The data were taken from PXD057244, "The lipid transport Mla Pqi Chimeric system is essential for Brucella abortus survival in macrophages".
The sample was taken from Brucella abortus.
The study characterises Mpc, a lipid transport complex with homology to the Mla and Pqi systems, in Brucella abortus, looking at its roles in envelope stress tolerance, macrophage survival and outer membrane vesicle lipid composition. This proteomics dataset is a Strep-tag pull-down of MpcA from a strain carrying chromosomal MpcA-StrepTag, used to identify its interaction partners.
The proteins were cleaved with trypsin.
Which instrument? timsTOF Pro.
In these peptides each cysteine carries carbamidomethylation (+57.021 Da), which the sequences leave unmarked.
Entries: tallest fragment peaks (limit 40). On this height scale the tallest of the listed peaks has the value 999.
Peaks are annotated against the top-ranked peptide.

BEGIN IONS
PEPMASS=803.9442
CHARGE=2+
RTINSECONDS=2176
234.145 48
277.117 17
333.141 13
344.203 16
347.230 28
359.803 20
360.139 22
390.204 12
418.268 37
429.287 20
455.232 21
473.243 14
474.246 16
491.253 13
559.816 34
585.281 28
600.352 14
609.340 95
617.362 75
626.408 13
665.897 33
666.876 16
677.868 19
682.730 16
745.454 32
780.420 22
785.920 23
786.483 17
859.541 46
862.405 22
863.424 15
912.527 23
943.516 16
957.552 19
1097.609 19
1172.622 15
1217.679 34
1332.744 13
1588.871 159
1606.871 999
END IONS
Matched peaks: y2 at 234.145; b2 at 277.117; y3 at 347.230; internal TEE at 360.139; b3 at 390.204; y4 at 418.268; b4-H2O at 473.243; b4 at 491.253; y11++ at 609.340; y6 at 617.362; y7 at 745.454; b7 at 862.405; y11 at 1217.679; precursor at 1606.871
Top hit: EFLTEELKQAAISK
Est. probability: 99%
Modifications: none; Intensity explained: 69%; Neutral mass: 1605.874 Da; Residues the ladder does not order: E1-F2, E5-L7, Q9-A10, S13-K14